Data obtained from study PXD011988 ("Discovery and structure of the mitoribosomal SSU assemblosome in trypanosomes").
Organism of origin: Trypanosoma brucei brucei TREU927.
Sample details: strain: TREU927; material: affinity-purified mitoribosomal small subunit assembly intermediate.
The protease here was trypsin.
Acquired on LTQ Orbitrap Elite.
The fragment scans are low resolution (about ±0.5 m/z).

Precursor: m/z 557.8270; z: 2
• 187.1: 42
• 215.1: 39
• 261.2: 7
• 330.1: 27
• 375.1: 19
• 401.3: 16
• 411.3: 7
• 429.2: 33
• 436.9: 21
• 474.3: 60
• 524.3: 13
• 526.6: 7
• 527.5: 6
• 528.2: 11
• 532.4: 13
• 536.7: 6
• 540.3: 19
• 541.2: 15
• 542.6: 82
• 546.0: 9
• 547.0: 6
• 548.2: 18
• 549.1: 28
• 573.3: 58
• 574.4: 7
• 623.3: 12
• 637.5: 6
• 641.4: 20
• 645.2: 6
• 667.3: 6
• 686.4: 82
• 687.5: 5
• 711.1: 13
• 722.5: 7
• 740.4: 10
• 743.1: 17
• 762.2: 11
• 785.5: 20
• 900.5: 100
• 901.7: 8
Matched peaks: y9 (900.5), y7 (686.4), y5 (474.3), y6 (573.3), a2 (187.1), b2 (215.1), b4 (429.2), precursor-H2O++ (549.1), b3 (330.1), b6 (641.4), y8 (785.5), y4 (375.1), a4 (401.3), b5-H2O (524.3), b6-H2O (623.3), b7 (740.4), b4-H2O (411.3), y6 13C (574.4), y3 (261.2), b7-H2O (722.5), y7 13C (687.5)
Ranking:
1. TLDVLVVNGGK: very high
PTMs: none
Calculated monoisotopic mass: 1113.6394 Da
Precursor error: +0.1 ppm
Intensity explained: 69%
Backbone bonds with an ion: 7 of 10
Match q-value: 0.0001
Source protein: p22 protein (Tb06.4M18.910, Q584R4)
Protein positions: 118-128
Organism: Trypanosoma brucei
Stretches of unproven order: T1-L2, G9-K11